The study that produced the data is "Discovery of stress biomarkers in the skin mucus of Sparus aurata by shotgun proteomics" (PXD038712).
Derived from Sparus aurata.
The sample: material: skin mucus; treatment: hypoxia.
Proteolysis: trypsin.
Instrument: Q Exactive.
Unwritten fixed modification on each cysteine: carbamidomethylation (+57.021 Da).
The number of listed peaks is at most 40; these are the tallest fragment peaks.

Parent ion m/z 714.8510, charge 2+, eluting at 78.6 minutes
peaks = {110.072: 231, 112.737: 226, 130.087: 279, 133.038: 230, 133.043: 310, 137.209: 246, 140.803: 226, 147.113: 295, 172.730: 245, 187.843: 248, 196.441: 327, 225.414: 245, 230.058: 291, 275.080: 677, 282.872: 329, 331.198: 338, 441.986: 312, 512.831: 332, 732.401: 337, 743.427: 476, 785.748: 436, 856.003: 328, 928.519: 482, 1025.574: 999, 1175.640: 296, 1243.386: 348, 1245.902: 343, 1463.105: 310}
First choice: CNEPPVWSQLAK - 90%
PTMs: only the fixed ones
Theoretical neutral mass: 1427.6867 Da
Error: +0.5 ppm
Share of listed intensity explained: 35%
Backbone bonds with an ion: 5 of 11
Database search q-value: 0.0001
Species: Sparus aurata
Observed mass: 1427.687 Da
Fragment assignments:
y1-NH3: 130.087
a1: 133.043
y1: 147.113
b2: 275.080
y6: 732.401
y8: 928.519
y9: 1025.574